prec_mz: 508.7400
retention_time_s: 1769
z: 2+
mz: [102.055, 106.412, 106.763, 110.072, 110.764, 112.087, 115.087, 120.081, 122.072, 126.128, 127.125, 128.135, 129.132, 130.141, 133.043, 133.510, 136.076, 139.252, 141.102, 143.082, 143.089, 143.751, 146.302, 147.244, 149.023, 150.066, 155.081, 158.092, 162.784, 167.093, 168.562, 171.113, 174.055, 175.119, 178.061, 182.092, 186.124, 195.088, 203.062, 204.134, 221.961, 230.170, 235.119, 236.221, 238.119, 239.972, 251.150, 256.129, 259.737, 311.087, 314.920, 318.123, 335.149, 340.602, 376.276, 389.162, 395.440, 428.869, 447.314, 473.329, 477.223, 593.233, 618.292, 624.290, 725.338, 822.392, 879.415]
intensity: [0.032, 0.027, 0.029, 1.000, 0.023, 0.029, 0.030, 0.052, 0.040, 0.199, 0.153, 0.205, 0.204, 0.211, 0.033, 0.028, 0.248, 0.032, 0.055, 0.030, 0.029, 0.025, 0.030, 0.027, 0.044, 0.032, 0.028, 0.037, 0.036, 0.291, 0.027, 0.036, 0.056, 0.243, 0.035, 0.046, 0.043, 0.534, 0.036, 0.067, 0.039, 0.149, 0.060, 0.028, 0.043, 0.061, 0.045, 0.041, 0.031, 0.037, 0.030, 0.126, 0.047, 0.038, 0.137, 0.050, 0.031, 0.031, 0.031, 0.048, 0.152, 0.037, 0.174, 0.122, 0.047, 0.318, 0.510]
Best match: HGPTFAAC[Carbamidomethyl]R
Assignment confidence: 99%
Competing matches: none
PTMs: carbamidomethylation on C8
Molecular formula: C43H65N15O12S
Calculated monoisotopic mass: 1015.4658 Da
Precursor mass error: -0.3 ppm
Explained intensity: 55%
Bonds covered: 7 of 8
Ions assigned:
mz,ion
110.072,imm. H
112.087,imm. R-NH3
115.087,internal AA-CO
120.081,imm. F
133.043,imm. C(cam)
143.082,internal AA
155.081,internal GP
158.092,y1-NH3
167.093,a2
175.119,y1
195.088,b2
238.119,internal GPT-H2O
256.129,internal GPT
318.123,y2-NH3
335.149,y2
389.162,y3-NH3
477.223,y4
624.290,y5
725.338,y6
822.392,y7
879.415,y8

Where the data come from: organism=Homo sapiens. Frag. method: HCD.